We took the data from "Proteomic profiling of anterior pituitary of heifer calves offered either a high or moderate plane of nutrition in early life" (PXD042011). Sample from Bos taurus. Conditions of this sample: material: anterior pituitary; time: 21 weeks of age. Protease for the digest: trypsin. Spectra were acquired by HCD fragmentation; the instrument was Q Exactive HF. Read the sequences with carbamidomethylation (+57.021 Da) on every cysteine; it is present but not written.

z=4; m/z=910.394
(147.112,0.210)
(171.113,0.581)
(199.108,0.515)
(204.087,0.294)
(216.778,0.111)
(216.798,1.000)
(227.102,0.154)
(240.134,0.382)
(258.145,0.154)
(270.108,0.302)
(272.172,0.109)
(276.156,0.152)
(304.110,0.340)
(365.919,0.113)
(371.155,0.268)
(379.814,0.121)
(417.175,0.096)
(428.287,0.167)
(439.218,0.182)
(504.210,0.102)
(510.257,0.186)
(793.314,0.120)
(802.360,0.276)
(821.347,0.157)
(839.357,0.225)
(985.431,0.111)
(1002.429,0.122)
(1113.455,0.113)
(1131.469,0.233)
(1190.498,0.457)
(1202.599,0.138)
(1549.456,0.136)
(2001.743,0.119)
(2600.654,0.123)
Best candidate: TPGDFSYAYEKPETTTRSPDEEGYDYEAYEK (0.90)
Modified residues: none | Molecular formula: C161H224N36O61 | Monoisotopic mass: 3637.5533 Da | Matched intensity: 57% | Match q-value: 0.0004 | From protein: Microtubule associated protein 1B (MAP1B, A0A3Q1MTY6) | Measured neutral mass: 3637.547 Da | Stretches of unproven order: T1-P2, G3-D4, F5-A8, P12-D25, Y26-E27
Explained peaks:
147.11,y1
276.16,y2
439.22,y3
510.26,y4
802.36,y6
1190.50,y20(2+)
199.11,b2
371.16,b4
839.36,b8
1002.43,b9
1131.47,b10
258.15,y2-H2O
821.35,b8-H2O
1113.46,b10-H2O
171.11,a2
227.10,internal PE
270.11,internal PGD
417.18,internal PGDF
504.21,internal PGDFS